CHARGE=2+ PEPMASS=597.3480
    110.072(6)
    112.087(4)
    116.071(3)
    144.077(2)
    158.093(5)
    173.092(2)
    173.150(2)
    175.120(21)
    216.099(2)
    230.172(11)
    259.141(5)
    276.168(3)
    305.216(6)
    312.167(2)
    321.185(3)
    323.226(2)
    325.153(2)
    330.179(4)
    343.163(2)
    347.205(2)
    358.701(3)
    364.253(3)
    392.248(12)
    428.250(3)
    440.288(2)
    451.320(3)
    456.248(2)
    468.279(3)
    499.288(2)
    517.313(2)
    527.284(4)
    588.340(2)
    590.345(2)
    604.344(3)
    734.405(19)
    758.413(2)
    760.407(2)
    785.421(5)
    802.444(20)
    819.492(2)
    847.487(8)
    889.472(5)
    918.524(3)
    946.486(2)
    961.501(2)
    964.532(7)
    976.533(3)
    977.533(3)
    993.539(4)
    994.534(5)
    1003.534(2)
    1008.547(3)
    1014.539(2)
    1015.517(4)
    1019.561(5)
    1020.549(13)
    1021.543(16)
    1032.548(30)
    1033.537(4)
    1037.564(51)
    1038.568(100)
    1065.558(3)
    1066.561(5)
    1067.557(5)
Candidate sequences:
  (+304.21)-SPTSGLATR (near certain, 99%)
Intensity explained: 30% | From protein: Stxbp5l protein (Stxbp5l, B7ZN50) | Residues: 721-729 | Protein's organism: Mus musculus | Observed mass: 1192.681 Da
Matched peaks: y1 at 175.12 | y8 at 802.44 | b5 at 734.41 | b1 at 392.25 | b6 at 847.49 | tag ion at 305.22 | y8-NH3 at 785.42 | y1-NH3 at 158.09 | y2-NH3 at 259.14 | y3-NH3 at 330.18 | immonium R-NH3 at 112.09 | internal PTSGLA at 527.28 | a1 at 364.25 | y6 at 604.34 | b7 at 918.52 | y2 at 276.17 | internal PTSGL at 456.25 | a6 at 819.49 | y3 at 347.21 | y5 at 517.31 | p-H2O 2+ at 588.34 | internal PTSG at 343.16 | b3 at 590.35

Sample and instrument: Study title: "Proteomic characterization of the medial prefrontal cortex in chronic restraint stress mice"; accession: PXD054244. The sample material stems from Mus musculus. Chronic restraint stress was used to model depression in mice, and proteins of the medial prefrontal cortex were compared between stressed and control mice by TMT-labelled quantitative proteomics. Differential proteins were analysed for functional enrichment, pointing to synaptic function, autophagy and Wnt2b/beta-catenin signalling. Sample conditions: material: medial prefrontal cortex. Digestion enzyme: trypsin. MS/MS acquired on Orbitrap Fusion Lumos.